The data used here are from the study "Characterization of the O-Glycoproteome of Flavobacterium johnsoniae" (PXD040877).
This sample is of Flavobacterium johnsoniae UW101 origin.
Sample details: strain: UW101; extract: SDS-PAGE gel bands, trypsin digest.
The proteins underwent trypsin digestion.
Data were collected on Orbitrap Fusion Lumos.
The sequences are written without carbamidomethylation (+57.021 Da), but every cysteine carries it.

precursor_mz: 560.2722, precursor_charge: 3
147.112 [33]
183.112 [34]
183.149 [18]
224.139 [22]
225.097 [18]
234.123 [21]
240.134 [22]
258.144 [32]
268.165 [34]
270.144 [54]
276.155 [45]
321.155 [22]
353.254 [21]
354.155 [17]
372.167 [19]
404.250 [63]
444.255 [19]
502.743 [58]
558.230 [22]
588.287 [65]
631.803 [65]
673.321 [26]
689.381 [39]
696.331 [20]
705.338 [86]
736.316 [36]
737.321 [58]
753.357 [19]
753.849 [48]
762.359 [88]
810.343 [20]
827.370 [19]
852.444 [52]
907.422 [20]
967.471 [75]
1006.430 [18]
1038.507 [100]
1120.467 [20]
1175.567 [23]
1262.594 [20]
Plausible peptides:
* [Acetyl]-INFSHADYEGVKEK [medium]
Observed mass: 1677.795 Da
What each peak is: y1 = 147.11 | internal SH = 225.10 | y2-H2O = 258.14 | b2 = 270.14 | y2 = 276.16 | b5++ = 321.16 | internal FSH-H2O = 354.16 | internal FSH = 372.17 | y3 = 404.25 | y10++ = 588.29 | y11++ = 631.80 | y6 = 689.38 | y12-H2O++ = 696.33 | y12++ = 705.34 | y13-H2O++ = 753.36 | y13-NH3++ = 753.85 | y13++ = 762.36 | b7-NH3 = 810.34 | b7 = 827.37 | y7 = 852.44 | y8 = 967.47 | y9 = 1038.51 | y10 = 1175.57 | y11 = 1262.59